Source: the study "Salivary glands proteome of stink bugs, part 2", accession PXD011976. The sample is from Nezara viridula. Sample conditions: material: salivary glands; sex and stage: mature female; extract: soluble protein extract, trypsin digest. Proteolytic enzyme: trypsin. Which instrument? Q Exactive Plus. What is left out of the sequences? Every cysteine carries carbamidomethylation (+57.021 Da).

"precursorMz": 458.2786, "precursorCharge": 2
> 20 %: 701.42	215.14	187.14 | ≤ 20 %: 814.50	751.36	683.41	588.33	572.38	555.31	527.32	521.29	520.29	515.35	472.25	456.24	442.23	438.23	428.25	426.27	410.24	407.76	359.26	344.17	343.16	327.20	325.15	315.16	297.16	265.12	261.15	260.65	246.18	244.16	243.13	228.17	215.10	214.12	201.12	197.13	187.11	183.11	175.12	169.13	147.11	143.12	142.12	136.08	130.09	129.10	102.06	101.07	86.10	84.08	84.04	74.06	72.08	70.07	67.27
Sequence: TLEGGVIVK (almost certain, 99%)
PTMs: none; Chemical formula: C41H74N10O13; Source protein: FK506-binding protein (NEZAVI_LOCUS6572, A0A9P0MEG7); Position in protein: 296-304; Neutral mass: 914.543 Da; Order not fixed by the main ion series: G5-V6
Peaks accounted for: 147.11 -> y1, 246.18 -> y2, 359.26 -> y3, 515.35 -> y5, 572.38 -> y6, 701.42 -> y7, 814.50 -> y8, 407.76 -> y8++, 215.14 -> b2, 129.10 -> y1-H2O, 130.09 -> y1-NH3, 228.17 -> y2-H2O, 683.41 -> y7-H2O, 197.13 -> b2-H2O, 74.06 -> a1, 187.14 -> a2, 214.12 -> int. GGV, 243.13 -> int. LE, 327.20 -> int. GGVI, 343.16 -> int. EGGV, 72.08 -> imm. V, 84.04 -> imm. E-H2O, 84.08 -> imm. K-NH3, 86.10 -> imm. L/I, 102.06 -> imm. E